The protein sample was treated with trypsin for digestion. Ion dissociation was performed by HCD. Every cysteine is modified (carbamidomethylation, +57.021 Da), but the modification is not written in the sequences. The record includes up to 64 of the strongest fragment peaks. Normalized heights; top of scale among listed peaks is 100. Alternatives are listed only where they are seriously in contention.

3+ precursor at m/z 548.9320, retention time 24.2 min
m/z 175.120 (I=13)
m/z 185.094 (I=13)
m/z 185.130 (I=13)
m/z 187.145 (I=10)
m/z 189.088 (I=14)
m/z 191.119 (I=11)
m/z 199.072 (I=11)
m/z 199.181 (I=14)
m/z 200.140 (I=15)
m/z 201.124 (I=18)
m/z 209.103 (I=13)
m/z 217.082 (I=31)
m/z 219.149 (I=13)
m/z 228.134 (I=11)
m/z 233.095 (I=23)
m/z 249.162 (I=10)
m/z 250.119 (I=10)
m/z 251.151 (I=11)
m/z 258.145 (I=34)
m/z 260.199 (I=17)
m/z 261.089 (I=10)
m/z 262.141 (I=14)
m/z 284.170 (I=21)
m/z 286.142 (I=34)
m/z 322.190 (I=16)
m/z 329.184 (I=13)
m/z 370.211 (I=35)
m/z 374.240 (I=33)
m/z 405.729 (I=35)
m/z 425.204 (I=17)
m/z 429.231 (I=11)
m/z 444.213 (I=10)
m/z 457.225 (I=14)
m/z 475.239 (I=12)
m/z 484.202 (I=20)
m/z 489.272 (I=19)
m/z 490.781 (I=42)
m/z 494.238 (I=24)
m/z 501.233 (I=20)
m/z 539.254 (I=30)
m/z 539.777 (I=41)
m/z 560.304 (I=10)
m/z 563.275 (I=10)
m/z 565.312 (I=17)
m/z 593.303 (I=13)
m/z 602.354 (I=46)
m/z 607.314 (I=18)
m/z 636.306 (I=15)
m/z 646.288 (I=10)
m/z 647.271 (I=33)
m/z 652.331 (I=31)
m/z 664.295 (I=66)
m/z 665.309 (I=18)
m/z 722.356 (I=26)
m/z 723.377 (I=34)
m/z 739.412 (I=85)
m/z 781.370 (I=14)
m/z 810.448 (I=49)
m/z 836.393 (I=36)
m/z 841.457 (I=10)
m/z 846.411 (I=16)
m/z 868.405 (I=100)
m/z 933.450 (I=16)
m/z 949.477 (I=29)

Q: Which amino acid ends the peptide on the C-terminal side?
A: Lysine, K.

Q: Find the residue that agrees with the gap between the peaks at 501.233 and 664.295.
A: Here the gap is 163.062, a match for tyrosine (Y) with its residue mass of 163.063.

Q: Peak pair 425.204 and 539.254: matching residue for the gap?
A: The observed gap, 114.050, agrees with the residue mass of asparagine (N), 114.043.

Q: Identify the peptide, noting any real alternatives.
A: {"KEENYISELNYDK": "99%"}

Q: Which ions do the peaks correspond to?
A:
868.41: y7
664.30: b5
258.15: b2
647.27: b5-NH3
652.33: y5
539.25: y4
484.20: b4-NH3
501.23: b4
425.20: y3
846.41: b7-H2O
781.37: y6
262.14: y2
185.09: b3-H2O++
646.29: b5-H2O
444.21: internal-SELN

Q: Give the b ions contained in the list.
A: b2, b4 and b5.

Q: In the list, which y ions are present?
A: y2, y3, y4, y5, y6 and y7.

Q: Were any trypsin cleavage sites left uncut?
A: Yes: after K1 (1 in all).